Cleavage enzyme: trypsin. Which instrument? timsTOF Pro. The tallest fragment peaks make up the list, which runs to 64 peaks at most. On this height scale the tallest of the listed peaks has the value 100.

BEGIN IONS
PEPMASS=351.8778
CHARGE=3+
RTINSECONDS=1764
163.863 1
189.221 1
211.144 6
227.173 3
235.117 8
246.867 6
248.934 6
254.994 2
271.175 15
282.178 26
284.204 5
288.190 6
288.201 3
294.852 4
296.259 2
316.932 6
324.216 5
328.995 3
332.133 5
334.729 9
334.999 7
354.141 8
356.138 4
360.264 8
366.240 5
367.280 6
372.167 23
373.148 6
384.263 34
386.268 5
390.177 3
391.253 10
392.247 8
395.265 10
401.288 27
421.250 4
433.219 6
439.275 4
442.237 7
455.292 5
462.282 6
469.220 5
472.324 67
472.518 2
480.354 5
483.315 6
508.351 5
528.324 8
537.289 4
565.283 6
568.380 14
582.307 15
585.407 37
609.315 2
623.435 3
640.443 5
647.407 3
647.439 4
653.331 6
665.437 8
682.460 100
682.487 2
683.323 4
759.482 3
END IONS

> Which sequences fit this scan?
* YAHPIALLR (prob. 99%)

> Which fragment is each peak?
211.144 is internal-PI, 235.117 is b4(2+), 271.175 is y2-NH3, 288.201 is y2, 372.167 is b3, 384.263 is y3-NH3, 395.265 is internal-PIAL, 401.288 is y3, 455.292 is y4-NH3, 469.220 is b4, 472.324 is y4, 508.351 is internal-PIALL, 568.380 is y5-NH3, 582.307 is b5, 585.407 is y5, 653.331 is b6, 665.437 is y6-NH3, 682.460 is y6